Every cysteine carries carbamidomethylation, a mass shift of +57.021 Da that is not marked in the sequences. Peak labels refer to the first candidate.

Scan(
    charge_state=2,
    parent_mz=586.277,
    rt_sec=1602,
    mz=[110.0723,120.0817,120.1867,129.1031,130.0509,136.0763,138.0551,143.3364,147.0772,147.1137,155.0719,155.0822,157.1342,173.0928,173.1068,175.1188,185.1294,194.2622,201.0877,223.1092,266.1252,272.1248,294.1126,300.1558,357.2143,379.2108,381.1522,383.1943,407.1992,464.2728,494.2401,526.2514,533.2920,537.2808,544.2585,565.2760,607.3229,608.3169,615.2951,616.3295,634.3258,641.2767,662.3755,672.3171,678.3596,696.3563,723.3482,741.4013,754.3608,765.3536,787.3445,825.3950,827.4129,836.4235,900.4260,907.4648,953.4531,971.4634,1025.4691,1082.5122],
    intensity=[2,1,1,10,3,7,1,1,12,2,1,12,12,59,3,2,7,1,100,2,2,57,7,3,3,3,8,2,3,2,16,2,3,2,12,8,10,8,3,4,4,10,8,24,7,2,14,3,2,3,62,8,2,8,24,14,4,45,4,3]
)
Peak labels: {"y1": 147.08, "y2": 294.11, "y3": 407.20, "y4": 544.26, "y5": 615.30, "y6": 672.32, "y7": 787.34, "y8": 900.43, "y9": 971.46, "b2": 201.09, "b3": 272.12, "b8": 765.35, "b10": 1025.47, "y1-NH3": 130.05, "y6-CH4SO": 608.32, "y7-CH4SO": 723.35, "y8-CH4SO": 836.42, "y9-CH4SO": 907.46, "y9-H2O": 953.45, "a2": 173.09, "int(AL-CO)": 157.13, "int(AL)": 185.13, "int(GAH)": 266.13, "int(ALD)": 300.16, "int(GAHL)": 379.21, "int(DGAH)": 381.15, "imm H": 110.07}
Matches:
1. AEALDGAHLM[Oxidation]Q - 99%
Bonds covered: 9 of 10 | Protein: Gamma-butyrobetaine dioxygenase (BBOX1, O75936) | Protein positions: 8-18 | Organism: Homo sapiens | Residues the ladder does not order: A1-E2

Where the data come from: This one is from Homo sapiens. The method of fragmentation was HCD.